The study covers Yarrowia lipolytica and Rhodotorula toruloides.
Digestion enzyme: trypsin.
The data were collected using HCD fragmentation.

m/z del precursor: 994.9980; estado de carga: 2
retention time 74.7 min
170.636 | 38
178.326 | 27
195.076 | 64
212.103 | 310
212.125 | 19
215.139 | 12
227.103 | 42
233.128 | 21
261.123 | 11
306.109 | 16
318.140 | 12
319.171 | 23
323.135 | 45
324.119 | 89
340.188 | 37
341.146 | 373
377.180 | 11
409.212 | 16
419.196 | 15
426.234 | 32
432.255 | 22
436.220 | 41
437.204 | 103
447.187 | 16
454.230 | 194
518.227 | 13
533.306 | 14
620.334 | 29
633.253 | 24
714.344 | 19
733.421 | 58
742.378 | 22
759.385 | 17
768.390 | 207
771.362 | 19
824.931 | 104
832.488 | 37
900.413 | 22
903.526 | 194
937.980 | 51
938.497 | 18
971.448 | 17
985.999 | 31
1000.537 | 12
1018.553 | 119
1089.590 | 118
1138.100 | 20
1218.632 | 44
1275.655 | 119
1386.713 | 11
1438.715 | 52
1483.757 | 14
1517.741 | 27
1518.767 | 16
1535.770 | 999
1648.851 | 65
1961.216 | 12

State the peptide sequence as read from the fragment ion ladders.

Precursor neutral mass is 1987.981 Da (m/z 994.9980, charge state 2+).

y ions read from the C-terminal end; the starting point is water plus a proton (19.018):
y 319.171: +300.153 = residues left unassigned
y 432.255: +113.084 = L/I
y 533.306: +101.051 = T
y 620.334: +87.028 = S
y 733.421: +113.087 = L/I
y 832.488: +99.067 = V
y 903.526: +71.038 = A
y 1018.553: +115.027 = possibly D
y 1089.590: +71.037 = A
y 1218.632: +129.042 = E
y 1275.655: +57.023 = G
y 1438.715: +163.060 = Y
y 1535.770: +97.055 = P
y 1648.851: +113.081 = L/I
The last y ion falls 340.14 short of MH+, which corresponds to residues left unassigned

b series read N-terminus first; origin at a proton (1.007):
b2 212.103: +211.096 = a gap consistent with N + P
b3 341.146: +129.043 = E
b4 454.230: +113.084 = L/I
b6 714.344: +260.114 = a gap consistent with L/I + M(+15.99), or P + Y
b7 771.362: +57.018 = G
b8 900.413: +129.051 = E
b9 971.448: +71.035 = A

Reading, N- to C-terminus: (211.096 Da)ELPYGEA(115.027 Da)AVLSTL(300.153 Da) (unresolved stretches are given as masses). L stands for leucine or isoleucine, which have the same mass.

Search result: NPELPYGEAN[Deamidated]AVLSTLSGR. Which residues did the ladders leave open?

211.096 Da is NP, whose residues add up to 211.096.
115.027 Da is N[Deamidated], whose residues add up to 115.027.
300.153 Da is SGR, whose residues add up to 300.155.
Peptide mass: 1987.985 Da (calculated).

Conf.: 99%
Explained peaks:
195.076: b2-NH3
212.103: b2
215.139: int(TL)
227.103: int(PE)
233.128: int(PY-CO)
261.123: int(PY)
319.171: y3
323.135: b3-H2O
324.119: b3-NH3
340.188: int(PEL)
341.146: b3
426.234: a4
432.255: y4
436.220: b4-H2O
437.204: b4-NH3
447.187: int(PYGE)
454.230: b4
518.227: int(PYGEA)
533.306: y5
620.334: y6
633.253: int(PYGEAN[Deamidated])
714.344: b6
733.421: y7
759.385: y15-H2O++
768.390: y15++
771.362: b7
824.931: y16++
832.488: y8
900.413: b8
903.526: y9
937.980: y18++
971.448: b9
985.999: precursor-H2O++
1000.537: y10-H2O
1018.553: y10
1089.590: y11
1218.632: y12
1275.655: y13
1438.715: y14
1535.770: y15
1648.851: y16